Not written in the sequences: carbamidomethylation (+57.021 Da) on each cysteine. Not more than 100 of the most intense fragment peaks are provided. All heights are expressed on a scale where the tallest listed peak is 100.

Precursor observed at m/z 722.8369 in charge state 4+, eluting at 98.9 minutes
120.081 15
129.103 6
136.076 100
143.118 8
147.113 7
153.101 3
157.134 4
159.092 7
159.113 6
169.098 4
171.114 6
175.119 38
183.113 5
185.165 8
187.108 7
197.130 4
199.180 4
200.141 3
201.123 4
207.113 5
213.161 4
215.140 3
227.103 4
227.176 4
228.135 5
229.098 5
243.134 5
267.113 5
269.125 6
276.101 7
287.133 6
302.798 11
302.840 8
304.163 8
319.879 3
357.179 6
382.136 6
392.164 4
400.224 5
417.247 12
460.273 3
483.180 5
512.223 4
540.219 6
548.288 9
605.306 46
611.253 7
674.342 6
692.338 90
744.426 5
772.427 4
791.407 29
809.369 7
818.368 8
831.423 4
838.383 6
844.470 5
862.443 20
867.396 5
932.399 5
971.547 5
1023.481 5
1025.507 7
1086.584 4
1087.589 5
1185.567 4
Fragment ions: 136.076: imm Y, 143.118: internal GI-CO, 159.113: internal VS-CO, 169.098: internal VS-H2O, 171.114: internal GI, 175.119: y1, 187.108: internal VS, 197.130: internal IT-H2O, 215.140: internal IT, 228.135: internal GGI, 243.134: internal IE, 276.101: internal SGM, 287.133: y2-NH3, 304.163: y2, 382.136: internal HED, 392.164: internal PMY, 400.224: y3-NH3, 417.247: y3, 483.180: internal HEDT, 512.223: b12-NH3++, 540.219: b6, 548.288: y4, 605.306: y5, 611.253: b7, 692.338: y6, 791.407: y7, 809.369: b17-H2O++, 818.368: b17++, 838.383: b10, 862.443: y8, 1025.507: y9
Likeliest peptide: GNSSGHAGGITTLHEDTPMYAVSGMIER
Probability: 0.90
Modifications: none; Precursor error: -1.5 ppm

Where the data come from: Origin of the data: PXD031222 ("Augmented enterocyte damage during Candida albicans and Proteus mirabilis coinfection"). The study covers Candida albicans and Proteus mirabilis HI4320. Sample details: strain: HI4320; medium: KBM cell culture medium; treatment: none (unconditioned medium); time: 5 h. Digestion enzyme: trypsin. Spectra were acquired on Q Exactive HF.